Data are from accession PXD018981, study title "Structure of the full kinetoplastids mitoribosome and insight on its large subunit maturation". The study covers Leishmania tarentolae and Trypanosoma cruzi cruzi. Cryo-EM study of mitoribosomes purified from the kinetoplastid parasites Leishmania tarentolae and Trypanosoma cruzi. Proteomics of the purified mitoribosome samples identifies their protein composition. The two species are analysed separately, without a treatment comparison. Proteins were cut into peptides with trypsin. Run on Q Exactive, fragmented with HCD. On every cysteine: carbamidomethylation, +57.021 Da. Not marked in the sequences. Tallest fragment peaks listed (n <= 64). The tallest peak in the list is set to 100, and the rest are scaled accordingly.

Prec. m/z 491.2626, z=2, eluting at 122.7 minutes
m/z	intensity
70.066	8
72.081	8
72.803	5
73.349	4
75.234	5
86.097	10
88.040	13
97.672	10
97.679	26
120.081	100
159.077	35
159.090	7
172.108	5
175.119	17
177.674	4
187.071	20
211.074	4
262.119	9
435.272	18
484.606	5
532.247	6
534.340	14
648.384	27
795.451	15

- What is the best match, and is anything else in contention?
  #1 DAFNVFLR - 99%

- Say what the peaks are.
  {"y1": 175.119, "y3": 435.272, "y4": 534.340, "y5": 648.384, "y6": 795.451, "b2": 187.071, "a1": 88.040, "a2": 159.077, "int(FN)": 262.119, "immonium V": 72.081, "immonium L/I": 86.097, "immonium F": 120.081}

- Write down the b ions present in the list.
  b2.

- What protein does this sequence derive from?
  Uncharacterized protein (LtaPh_0202800, A0A640K837, Leishmania tarentolae), residues 102 to 109.

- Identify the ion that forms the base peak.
  The m/z 120.081 peak is immonium F, meaning the immonium ion of phenylalanine.

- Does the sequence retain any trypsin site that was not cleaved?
  It has none.